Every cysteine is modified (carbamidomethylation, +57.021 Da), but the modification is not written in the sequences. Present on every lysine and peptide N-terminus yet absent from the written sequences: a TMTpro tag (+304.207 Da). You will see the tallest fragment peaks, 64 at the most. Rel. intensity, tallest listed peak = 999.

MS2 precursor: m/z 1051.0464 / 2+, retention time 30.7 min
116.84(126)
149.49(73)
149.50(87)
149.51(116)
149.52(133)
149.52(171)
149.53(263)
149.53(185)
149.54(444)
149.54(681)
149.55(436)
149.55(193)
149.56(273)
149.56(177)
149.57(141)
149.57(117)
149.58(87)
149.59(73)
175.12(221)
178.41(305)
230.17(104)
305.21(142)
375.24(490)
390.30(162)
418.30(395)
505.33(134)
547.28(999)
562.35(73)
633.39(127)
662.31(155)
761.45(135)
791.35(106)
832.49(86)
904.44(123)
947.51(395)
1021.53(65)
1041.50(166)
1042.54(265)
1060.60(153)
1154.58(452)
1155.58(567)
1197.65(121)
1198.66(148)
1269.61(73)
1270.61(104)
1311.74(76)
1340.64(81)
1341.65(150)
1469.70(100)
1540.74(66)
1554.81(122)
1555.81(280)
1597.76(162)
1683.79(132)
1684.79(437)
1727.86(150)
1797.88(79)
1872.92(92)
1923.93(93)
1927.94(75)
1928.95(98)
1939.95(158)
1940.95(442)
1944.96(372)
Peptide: LSGAQADLHIEDGDSIR
Confidence: 0.99
Not ruled out: n/a
Modifications: only the fixed ones
Theoretical neutral mass: 2100.0772 Da
Error: +0.5 ppm
Matched intensity: 46%
Backbone bonds with an ion: 14 of 16
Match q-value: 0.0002
Protein match: Persulfide dioxygenase ETHE1, mitochondrial (ETHE1, O95571)
Measured neutral mass: 2100.078 Da
Identified fragments: 547.28 -> y5; 1155.58 -> y10 iso1; 375.24 -> y3; 1154.58 -> y10; 947.51 -> b7; 418.30 -> b1; 1042.54 -> precursor-NH3++; 175.12 -> y1; 1041.50 -> y9; 390.30 -> a1; 662.31 -> y6; 1060.60 -> b8; 1198.66 -> b9 iso1; 305.21 -> tag ion; 761.45 -> b5; 505.33 -> b2; 1683.79 -> y16; 633.39 -> b4; 904.44 -> y8; 1554.81 -> b12; 1197.65 -> b9; 791.35 -> y7; 1270.61 -> y11 iso1; 832.49 -> b6; 1340.64 -> y12; 1269.61 -> y11; 562.35 -> b3

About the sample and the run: Organism(s): Homo sapiens. Recorded for this sample: strain: HCT116; material: cell lysate; extract: soluble fraction after 48-58 °C heat gradient; multiplexed treatments: water control, O-acetyl-ADP-ribose, ADP-ribose, nicotinamide, NAD, AMP (1 mM each). Protease: trypsin. Instrument and fragmentation method: Orbitrap Fusion Lumos, HCD.